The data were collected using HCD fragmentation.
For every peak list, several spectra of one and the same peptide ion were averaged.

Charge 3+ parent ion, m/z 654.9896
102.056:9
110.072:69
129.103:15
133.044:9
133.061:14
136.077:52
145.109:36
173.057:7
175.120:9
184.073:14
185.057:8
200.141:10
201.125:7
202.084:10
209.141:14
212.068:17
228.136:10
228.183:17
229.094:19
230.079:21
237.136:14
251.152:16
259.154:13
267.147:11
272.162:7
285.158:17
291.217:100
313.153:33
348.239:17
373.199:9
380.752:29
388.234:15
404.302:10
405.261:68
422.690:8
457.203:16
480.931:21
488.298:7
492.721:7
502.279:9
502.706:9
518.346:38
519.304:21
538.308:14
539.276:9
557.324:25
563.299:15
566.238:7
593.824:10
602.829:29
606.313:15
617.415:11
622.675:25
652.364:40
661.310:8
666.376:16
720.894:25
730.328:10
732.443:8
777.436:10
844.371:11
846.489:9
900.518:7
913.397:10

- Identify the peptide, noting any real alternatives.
  (itraq4)-NNENNNC(cam)LNDVINK(itraq4) (99%)

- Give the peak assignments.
  102.056 -> imm(E) | 133.044 -> imm(C(cam)) | 145.109 -> intact tag | 259.154 -> b1+ | 291.217 -> y1+ | 373.199 -> b2+ | 388.234 -> y2-NH3+ | 405.261 -> y2+ | 518.346 -> y3+ | 617.415 -> y4+ | 730.328 -> b5+ | 732.443 -> y5+ | 844.371 -> b6+ | 846.489 -> y6+

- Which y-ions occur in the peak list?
  y1, y2, y3, y4, y5 and y6.

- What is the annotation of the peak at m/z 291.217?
  mz=291.217; ion=y1+; description=the last residue (K), charge 1+